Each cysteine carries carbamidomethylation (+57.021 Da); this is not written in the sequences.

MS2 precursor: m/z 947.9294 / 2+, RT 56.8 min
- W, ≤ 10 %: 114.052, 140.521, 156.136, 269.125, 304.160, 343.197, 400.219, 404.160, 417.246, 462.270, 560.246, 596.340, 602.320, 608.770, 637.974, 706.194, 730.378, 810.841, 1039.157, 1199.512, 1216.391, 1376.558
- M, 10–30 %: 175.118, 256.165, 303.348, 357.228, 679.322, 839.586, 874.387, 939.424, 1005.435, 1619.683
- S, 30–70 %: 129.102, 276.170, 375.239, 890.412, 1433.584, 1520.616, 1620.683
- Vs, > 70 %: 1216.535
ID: FKVSGCPNDCQNAIER [almost certain, 99%]
PTMs: only the fixed ones; Intensity explained: 75%; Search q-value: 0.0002; Neutral mass: 1893.844 Da
Annotation:
- y10, 1216.535
- y13, 1520.616
- b2, 276.170
- b3, 375.239
- b8, 890.412
- y12, 1433.584
- y14 iso1, 1620.683
- y14, 1619.683
- b6, 679.322
- b9, 1005.435
- b3-H2O, 357.228
- y1, 175.118
- prec-NH3^2, 939.424
- y15^2, 874.387
- y10^2, 608.770
- y5, 602.320
- y11, 1376.558
- y3, 417.246
- y2, 304.160
- y6, 730.378
- b4, 462.270
- y10-NH3, 1199.512
- int(VSGC), 404.160
- y9^2, 560.246
- y3-NH3, 400.219

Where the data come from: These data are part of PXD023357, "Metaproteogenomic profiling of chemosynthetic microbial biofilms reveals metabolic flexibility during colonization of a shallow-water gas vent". Experimental condition: organism: microbial mat metagenome (Epsilon- and Gammaproteobacteria); material: filamentous microbial biofilm; setting: shallow-water marine gas vent, about 3 m depth; extract: total protein, Laemmli buffer and urea, in-gel trypsin digest; method: label-free nanoLC-MS/MS, C18, Q Exactive HF, data-dependent acquisition. Cleaved with trypsin.